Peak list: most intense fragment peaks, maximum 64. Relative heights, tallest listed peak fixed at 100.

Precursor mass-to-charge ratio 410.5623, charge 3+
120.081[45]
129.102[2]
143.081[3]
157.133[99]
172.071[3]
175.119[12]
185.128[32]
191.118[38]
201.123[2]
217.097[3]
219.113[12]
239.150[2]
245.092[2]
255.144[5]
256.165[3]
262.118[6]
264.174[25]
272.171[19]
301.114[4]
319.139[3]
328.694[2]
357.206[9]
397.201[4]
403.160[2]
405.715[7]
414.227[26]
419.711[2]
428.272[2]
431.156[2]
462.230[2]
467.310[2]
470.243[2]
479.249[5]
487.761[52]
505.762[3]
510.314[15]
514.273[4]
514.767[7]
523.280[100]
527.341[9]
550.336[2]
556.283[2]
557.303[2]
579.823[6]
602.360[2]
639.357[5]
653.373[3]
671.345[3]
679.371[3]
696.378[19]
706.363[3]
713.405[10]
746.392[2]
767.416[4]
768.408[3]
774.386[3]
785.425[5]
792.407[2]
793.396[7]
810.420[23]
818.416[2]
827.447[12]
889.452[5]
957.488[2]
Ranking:
1. ALAFNGEVRPR: near certain
Chemical formula: C54H88N18O15; Matched intensity: 88%; Backbone bonds with an ion: 10 of 10; Measured neutral mass: 1228.665 Da; Stretches of unproven order: none
Fragment annotation: F immonium at 120.081, a2 at 157.133, int NG at 172.071, y1 at 175.119, b2 at 185.128, int AF-CO at 191.118, int AF at 219.113, y2-NH3 at 255.144, b3 at 256.165, int FN at 262.118, y4^2 at 264.174, y2 at 272.171, int NGE at 301.114, int FNG at 319.139, y5^2 at 328.694, y6^2 at 357.206, y7-NH3^2 at 405.715, y7^2 at 414.227, y3 at 428.272, y8-NH3^2 at 479.249, y8^2 at 487.761, y4-NH3 at 510.314, y9-H2O^2 at 514.273, y9-NH3^2 at 514.767, y9^2 at 523.280, y4 at 527.341, b6-H2O at 556.283, y10^2 at 579.823, y5-NH3 at 639.357, y6-NH3 at 696.378, y6 at 713.405, y7-NH3 at 810.420, y7 at 827.447, y8-NH3 at 957.488

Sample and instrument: The protein sample was treated with trypsin for digestion. Instrument of acquisition: Orbitrap Fusion.